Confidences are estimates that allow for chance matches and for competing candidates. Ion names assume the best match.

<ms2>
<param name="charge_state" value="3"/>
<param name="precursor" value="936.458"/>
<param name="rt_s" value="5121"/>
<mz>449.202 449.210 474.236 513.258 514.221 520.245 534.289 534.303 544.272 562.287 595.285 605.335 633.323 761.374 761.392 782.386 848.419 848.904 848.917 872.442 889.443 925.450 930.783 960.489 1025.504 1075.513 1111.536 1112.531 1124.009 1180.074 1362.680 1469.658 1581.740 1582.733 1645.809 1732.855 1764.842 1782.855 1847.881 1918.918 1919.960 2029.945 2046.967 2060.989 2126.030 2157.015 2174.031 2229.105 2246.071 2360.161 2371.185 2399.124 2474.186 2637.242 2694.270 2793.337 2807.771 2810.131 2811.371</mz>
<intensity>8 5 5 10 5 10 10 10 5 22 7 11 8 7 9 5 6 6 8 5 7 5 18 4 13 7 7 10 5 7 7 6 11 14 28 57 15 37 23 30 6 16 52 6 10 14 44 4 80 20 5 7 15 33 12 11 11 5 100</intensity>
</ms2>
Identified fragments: 2246.071 is y20, 1732.855 is y15, 2046.967 is y18, 1782.855 is b16, 2637.242 is y23, 1918.918 is y17, 1645.809 is y14, 1847.881 is y16, 562.287 is b5, 930.783 is prec-NH3+++, 2029.945 is y18-NH3, 1764.842 is b16-H2O, 2474.186 is y22, 1582.733 is b14, 2157.015 is y19-H2O, 1025.504 is y9, 2694.270 is y24, 605.335 is a6, 2126.030 is b19, 513.258 is y9++, 1112.531 is y10, 633.323 is b6, 848.917 is b15++ 13C, 449.202 is b4, 595.285 is y5, 1075.513 is b10, 1362.680 is y12, 2399.124 is b22, 761.374 is b7, 889.443 is b8, 1180.074 is y21++, 848.419 is b15++, 544.272 is b5-H2O, 960.489 is b9
Leading candidate: LGYDIAQQADSPWHLSPFVSADYAR, high
PTMs: none | Formula: C128H183N33O39 | Calculated mass: 2806.3351 Da | Neutral mass: 2806.352 Da | Order not fixed by the main ion series: P12-W13, P17-V19, A21-D22, Y23-R25

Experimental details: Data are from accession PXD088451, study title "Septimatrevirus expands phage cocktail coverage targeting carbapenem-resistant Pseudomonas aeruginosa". The protein sample was treated with trypsin for digestion. The data come from timsTOF HT.